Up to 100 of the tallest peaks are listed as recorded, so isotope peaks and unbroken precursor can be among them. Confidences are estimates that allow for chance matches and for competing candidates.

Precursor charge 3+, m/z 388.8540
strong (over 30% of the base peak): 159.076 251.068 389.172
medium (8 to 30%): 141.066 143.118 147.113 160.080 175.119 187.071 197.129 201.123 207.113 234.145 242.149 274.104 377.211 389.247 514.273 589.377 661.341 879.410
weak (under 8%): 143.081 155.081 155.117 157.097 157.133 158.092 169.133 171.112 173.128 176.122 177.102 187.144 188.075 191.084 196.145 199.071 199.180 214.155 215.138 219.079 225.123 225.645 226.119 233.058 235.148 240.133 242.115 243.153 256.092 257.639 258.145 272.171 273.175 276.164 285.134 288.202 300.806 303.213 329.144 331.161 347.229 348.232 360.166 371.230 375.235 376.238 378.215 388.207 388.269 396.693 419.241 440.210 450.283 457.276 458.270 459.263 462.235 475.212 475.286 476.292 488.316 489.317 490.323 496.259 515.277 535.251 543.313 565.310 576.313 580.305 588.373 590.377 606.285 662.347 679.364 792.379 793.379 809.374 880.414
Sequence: VGESMFHTTR, probability 0.99
Calculated monoisotopic mass: 1163.5393 Da
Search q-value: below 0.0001
Measured neutral mass: 1163.540 Da
Explained peaks:
| m/z | ion |
|---|---|
| 157.097 | b2 |
| 158.092 | y1-NH3 |
| 175.119 | y1 |
| 176.122 | y1 iso1 |
| 257.639 | y4^2 |
| 258.145 | a3 |
| 276.164 | y2 |
| 377.211 | y3 |
| 378.215 | y3 iso1 |
| 396.693 | y6^2 |
| 440.210 | y7^2 |
| 496.259 | y4-H2O |
| 514.273 | y4 |
| 515.277 | y4 iso1 |
| 661.341 | y5 |
| 662.347 | y5 iso1 |
| 792.379 | y6 |
| 793.379 | y6 iso1 |
| 879.410 | y7 |
| 880.414 | y7 iso1 |

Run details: Species of origin: Rattus norvegicus. Sample conditions: strain: Sprague-Dawley; material: liver; treatment: disulfiram; dose: 100 mg/kg body weight; medium: standard diet; time: 12 weeks. Protein cleavage by trypsin. MS2 spectra: HCD, acquired on Q Exactive.